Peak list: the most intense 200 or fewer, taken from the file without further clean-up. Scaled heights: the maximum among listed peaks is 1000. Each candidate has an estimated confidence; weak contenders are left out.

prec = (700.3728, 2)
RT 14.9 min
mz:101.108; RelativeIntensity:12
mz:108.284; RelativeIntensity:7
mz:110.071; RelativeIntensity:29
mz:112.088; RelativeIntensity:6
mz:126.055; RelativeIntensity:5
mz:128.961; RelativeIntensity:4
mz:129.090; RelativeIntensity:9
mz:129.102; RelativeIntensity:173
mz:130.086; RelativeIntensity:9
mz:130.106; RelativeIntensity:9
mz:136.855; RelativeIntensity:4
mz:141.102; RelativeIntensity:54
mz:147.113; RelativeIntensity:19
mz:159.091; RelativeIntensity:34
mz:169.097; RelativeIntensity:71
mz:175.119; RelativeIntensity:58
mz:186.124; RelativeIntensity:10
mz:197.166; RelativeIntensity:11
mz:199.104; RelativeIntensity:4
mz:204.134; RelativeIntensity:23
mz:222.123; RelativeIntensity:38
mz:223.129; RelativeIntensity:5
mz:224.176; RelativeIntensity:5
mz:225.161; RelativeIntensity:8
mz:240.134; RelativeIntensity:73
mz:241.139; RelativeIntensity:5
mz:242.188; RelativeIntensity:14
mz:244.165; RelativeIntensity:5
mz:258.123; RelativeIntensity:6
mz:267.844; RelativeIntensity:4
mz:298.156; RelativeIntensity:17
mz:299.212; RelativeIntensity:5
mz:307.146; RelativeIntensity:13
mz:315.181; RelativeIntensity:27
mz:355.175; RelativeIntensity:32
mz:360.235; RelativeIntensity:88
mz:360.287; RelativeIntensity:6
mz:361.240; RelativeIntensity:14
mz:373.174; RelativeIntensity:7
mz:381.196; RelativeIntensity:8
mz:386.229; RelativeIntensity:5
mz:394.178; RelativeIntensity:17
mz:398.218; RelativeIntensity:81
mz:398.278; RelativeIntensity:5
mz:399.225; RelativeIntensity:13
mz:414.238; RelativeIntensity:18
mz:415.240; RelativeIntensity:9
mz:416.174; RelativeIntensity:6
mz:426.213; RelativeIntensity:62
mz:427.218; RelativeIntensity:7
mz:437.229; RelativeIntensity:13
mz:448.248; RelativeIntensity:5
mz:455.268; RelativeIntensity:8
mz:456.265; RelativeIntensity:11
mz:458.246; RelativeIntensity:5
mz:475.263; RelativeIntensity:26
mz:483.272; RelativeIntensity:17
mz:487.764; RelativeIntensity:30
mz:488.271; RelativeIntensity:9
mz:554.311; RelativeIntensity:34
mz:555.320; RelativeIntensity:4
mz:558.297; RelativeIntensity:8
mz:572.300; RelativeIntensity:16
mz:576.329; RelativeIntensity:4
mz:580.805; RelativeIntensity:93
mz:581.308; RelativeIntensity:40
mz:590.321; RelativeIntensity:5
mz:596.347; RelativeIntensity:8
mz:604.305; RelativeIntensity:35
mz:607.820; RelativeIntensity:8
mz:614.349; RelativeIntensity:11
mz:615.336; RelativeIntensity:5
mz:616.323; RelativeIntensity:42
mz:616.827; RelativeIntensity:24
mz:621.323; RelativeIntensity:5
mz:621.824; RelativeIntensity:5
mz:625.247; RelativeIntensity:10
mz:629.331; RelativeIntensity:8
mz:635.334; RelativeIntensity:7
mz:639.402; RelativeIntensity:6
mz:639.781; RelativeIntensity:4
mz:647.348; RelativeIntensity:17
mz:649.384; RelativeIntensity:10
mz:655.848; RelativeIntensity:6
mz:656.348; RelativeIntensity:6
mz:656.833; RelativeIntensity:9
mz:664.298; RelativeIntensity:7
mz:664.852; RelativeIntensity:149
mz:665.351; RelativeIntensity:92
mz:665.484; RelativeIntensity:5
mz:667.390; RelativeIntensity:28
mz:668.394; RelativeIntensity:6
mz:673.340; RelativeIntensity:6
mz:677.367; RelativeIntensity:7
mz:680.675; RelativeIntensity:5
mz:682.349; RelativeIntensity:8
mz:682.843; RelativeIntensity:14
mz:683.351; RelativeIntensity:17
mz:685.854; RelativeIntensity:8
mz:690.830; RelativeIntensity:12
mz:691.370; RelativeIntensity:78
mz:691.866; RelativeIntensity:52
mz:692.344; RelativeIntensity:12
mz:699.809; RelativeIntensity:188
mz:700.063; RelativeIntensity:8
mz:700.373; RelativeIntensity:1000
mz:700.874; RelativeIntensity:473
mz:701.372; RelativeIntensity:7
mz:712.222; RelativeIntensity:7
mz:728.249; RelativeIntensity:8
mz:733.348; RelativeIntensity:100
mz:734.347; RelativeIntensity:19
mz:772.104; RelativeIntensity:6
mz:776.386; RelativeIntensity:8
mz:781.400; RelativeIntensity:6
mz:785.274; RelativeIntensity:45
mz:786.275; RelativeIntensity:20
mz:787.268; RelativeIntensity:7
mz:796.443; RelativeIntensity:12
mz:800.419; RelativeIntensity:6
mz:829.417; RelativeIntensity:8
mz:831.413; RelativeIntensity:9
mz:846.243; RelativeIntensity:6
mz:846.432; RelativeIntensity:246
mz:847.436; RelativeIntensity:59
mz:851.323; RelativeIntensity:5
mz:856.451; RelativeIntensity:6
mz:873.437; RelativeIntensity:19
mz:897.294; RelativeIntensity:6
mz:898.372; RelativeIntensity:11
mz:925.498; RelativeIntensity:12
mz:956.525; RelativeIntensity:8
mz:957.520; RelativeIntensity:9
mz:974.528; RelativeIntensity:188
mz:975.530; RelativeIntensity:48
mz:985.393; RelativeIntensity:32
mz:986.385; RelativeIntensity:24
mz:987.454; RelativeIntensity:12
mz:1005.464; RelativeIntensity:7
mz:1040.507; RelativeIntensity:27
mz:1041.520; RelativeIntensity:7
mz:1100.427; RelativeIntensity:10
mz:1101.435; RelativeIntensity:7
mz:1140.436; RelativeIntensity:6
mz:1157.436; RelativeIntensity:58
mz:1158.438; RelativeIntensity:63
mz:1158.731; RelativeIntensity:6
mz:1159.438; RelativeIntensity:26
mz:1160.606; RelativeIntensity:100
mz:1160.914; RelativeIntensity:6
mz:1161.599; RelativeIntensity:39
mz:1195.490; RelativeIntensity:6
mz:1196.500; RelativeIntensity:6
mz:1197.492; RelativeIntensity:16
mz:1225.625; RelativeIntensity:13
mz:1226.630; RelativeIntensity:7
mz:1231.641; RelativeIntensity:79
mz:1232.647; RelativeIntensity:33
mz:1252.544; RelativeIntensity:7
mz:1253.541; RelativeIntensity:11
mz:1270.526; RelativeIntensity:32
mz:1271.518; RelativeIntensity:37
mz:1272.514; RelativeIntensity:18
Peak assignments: 175.119: y1 +R, 360.235: y3 +GK, 475.263: y4 +D, 604.305: y5 +E, 733.348: y6 +E, 846.432: y7 +L, 974.528: y8 +K, 487.764: y8 2+, 1160.606: y9 +W, 580.805: y9 2+, 1231.641: y10 +A, 616.323: y10 2+, 664.852: y11 2+ +P, 169.097: b2 +AP, 240.134: b3 +A, 426.213: b4 +W, 554.311: b5 +K, 667.390: b6 +L, 796.443: b7 +E, 1040.507: b9 +ED, 1225.625: b11 +GK, 956.525: y8-H2O, 655.848: y11-H2O 2+, 222.123: b3-H2O, 649.384: b6-H2O, 141.102: a2, 398.218: a4, 639.402: a6, 691.370: precursor-H2O 2+, 700.373: precursor 2+, 186.124: internal GK, 242.188: internal KL, 258.123: internal AW, 315.181: internal WK, 355.175: internal PAW, 483.272: internal PAWK, 101.108: imm K, 112.088: imm R-NH3, 159.091: imm W, 223.129: b3-H2O iso1, 241.139: b3 iso1, 361.240: y3 iso1, 399.225: a4 iso1, 427.218: b4 iso1, 581.308: y9 2+ iso1, 616.827: y10 2+ iso1, 656.348: y11-H2O 2+ iso1, 665.351: y11 2+ iso1, 668.394: b6 iso1, 691.866: precursor-H2O 2+ iso1, 700.874: precursor 2+ iso1, 701.372: precursor 2+ iso2, 734.347: y6 iso1, 847.436: y7 iso1, 957.520: y8-H2O iso1, 975.530: y8 iso1, 1161.599: y9 iso1, 1226.630: b11 iso1, 1232.647: y10 iso1
Best candidate: APAWKLEEDGKR
Assignment confidence: 99%
Modifications: none | Formula: C62H98N18O19 | Theoretical neutral mass: 1398.7256 Da | Precursor neutral mass: 1398.731 Da

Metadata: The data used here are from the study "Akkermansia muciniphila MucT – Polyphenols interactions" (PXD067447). Source organism: Akkermansia muciniphila ATCC BAA-835. Experimental condition: strain: MucT (ATCC BAA-835); material: cells; medium: basal medium; treatment: vehicle control; time: 12 h. Digestion: trypsin. Instrument: Orbitrap Exploris 480 (fragmentation by HCD).